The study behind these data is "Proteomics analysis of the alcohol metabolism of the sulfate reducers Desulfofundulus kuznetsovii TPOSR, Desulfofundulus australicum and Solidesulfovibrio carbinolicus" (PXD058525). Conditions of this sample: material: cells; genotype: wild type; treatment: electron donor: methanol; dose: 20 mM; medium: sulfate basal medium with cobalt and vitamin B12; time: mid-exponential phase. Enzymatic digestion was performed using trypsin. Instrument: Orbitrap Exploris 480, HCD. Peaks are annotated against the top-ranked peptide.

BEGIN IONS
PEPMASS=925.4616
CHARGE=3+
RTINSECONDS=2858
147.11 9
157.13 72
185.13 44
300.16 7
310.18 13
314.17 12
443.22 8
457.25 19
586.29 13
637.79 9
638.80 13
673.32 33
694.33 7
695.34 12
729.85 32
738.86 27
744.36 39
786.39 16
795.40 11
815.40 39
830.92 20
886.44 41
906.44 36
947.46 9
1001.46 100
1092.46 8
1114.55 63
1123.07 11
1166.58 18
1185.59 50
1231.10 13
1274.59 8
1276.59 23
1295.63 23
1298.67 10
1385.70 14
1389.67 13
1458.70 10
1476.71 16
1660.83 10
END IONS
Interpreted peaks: [(147.11, "y1"), (310.18, "y2"), (457.25, "y3"), (586.29, "y4"), (673.32, "y5"), (744.36, "y6"), (815.40, "y7"), (886.44, "y8"), (1001.46, "y9"), (1114.55, "y10"), (1185.59, "y11"), (1298.67, "y12"), (1385.70, "y13"), (1123.07, "y21^2"), (1166.58, "y22^2"), (1231.10, "y23^2"), (1295.63, "y24^2"), (185.13, "b2"), (314.17, "b3"), (443.22, "b4"), (906.44, "b8"), (1276.59, "b12"), (638.80, "b12^2"), (1389.67, "b13"), (695.34, "b13^2"), (1476.71, "b14"), (738.86, "b14^2"), (795.40, "b15^2"), (1660.83, "b16"), (830.92, "b16^2"), (1458.70, "b14-H2O"), (729.85, "b14-H2O^2"), (786.39, "b15-H2O^2"), (157.13, "a2"), (300.16, "internal-AID")]
Ranking:
1) AIEESGYRPGSEISLAIDAAASEFYK (confidence 99%)
Modified residues: none
Formula: C123H188N30O43
Calculated monoisotopic mass: 2773.3447 Da
Precursor error: +6.6 ppm
Bonds covered: 19 of 25
Protein match: Enolase (eno, A0A4P6HMR9)
Observed mass: 2773.363 Da